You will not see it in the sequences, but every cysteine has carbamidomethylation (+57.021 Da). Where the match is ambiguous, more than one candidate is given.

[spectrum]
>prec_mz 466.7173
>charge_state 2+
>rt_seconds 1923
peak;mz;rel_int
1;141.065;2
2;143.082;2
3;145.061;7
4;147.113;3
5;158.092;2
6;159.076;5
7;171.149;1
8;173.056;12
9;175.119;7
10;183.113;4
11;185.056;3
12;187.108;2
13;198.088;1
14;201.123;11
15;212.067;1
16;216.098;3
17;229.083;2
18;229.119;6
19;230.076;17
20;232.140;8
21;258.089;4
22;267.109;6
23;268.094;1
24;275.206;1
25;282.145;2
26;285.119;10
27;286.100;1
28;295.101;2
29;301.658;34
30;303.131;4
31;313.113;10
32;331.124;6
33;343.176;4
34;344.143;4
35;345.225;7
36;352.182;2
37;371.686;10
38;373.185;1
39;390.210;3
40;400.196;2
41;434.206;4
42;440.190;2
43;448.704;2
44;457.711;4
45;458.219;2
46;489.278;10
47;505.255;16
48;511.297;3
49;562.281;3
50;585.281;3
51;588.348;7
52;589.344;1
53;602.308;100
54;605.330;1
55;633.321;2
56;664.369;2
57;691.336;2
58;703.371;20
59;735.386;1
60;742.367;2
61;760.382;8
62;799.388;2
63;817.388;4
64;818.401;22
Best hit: N[Deamidated]GGTPCLGR
How sure: 0.99
Mods: deamidation on N1
Molecular formula: C36H61N13O14S
Precursor error: +2.0 ppm
Bond coverage: 7 of 8
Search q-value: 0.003
Taxon: Mus musculus
Fragment ions: 141.065: int GT-H2O, 145.061: a2, 158.092: y1-NH3, 159.076: int GT, 173.056: b2, 175.119: y1, 198.088: int GGT-H2O, 212.067: b3-H2O, 216.098: int GGT, 230.076: b3, 232.140: y2, 258.089: int PC, 301.658: y5++, 303.131: a4, 313.113: b4-H2O, 331.124: b4, 343.176: y6-H2O++, 345.225: y3, 352.182: y6++, 371.686: y7-H2O++, 400.196: y8-H2O++, 457.711: precursor-H2O++, 505.255: y4, 585.281: y5-NH3, 602.308: y5, 742.367: y7-H2O, 760.382: y7, 799.388: y8-H2O

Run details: Sample origin: Mus musculus. Experimental condition: genotype: wild type; material: platelet releasate; treatment: thrombin 0.5 U/ml; time: 5 min; sex: male. Enzyme used for proteolysis: trypsin. Spectra were recorded on Q Exactive HF using HCD fragmentation.